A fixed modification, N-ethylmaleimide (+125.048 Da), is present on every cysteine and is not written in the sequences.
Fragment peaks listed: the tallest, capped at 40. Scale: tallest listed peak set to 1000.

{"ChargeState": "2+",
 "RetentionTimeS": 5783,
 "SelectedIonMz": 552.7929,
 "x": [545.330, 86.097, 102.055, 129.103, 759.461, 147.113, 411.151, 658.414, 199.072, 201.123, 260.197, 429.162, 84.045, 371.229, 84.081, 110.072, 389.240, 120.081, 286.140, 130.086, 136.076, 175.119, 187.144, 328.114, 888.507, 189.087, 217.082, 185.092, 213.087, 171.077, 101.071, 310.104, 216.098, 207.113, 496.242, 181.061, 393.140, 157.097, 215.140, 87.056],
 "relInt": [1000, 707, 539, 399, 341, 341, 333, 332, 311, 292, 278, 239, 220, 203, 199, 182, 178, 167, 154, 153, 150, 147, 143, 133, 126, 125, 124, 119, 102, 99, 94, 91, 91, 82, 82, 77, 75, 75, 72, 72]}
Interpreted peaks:
545.330  y5
86.097  imm. L/I
102.055  a1
129.103  y1-H2O
759.461  y7
147.113  y1
658.414  y6
199.072  b2-H2O
260.197  y2
429.162  b4-H2O
84.045  imm. E-H2O
371.229  y3-H2O
84.081  imm. K-NH3
389.240  y3
286.140  int. GVE
130.086  y1-NH3
187.144  int. TL-CO
328.114  b3-H2O
888.507  y8
189.087  a2
217.082  b2
157.097  int. GV
215.140  int. TL
Peptide: ESETLGVEIK
How sure: firm, 99%
Formula: C47H81N11O19 | Calculated mass: 1103.5710 Da | Precursor mass error: +0.2 ppm | Bonds covered: 7 of 9 | Residues the ladder does not order: E1-S2, G6-V7

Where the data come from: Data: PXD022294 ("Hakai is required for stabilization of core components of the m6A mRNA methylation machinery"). Biological source: Drosophila melanogaster. The study asks how the E3 ubiquitin ligase Hakai contributes to the m6A mRNA methyltransferase complex in Drosophila S2R+ cells. Proteome analyses compared Hakai-depleted cells with lacZ dsRNA control cells using SILAC forward and reverse label swaps, and label-free proteomes were acquired for control knockdowns. Conditions of this sample: strain: S2R+; material: cells; genotype: control knockdown (lacZ dsRNA). Enzymatic digestion was performed using trypsin. Acquisition: HCD on Q Exactive Plus.